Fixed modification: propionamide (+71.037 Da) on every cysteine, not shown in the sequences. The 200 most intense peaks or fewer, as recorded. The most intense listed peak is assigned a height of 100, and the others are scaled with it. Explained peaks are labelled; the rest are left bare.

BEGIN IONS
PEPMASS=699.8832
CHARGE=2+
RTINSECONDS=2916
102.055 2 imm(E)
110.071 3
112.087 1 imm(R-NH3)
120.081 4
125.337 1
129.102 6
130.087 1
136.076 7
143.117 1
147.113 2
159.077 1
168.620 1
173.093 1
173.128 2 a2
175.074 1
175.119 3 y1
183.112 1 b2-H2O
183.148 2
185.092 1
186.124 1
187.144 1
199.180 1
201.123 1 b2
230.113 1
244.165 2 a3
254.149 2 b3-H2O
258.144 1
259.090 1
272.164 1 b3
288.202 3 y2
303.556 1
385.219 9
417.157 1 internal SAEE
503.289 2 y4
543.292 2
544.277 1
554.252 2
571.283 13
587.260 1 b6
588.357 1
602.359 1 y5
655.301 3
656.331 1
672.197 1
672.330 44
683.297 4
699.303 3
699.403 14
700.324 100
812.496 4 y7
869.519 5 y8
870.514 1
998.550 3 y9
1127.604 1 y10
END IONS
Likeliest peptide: LSAEEGPLVQSLR
Certainty: high, 99%
Elemental formula: C60H103N17O21
Calculated monoisotopic mass: 1397.7514 Da
Intensity explained: 13%
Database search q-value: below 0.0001
Species: Bos taurus
Measured neutral mass: 1397.752 Da
Order taken from the database: L1-S2, P7-L8, Q10-S11

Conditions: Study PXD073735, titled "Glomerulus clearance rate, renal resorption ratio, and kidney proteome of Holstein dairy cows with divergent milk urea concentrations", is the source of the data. Taxon: Bos taurus. Sample details: strain: German Holstein; material: kidney cortex and medulla; medium: total mixed ration, 15% crude protein. Digestion was done with trypsin. Spectra from Q Exactive HF.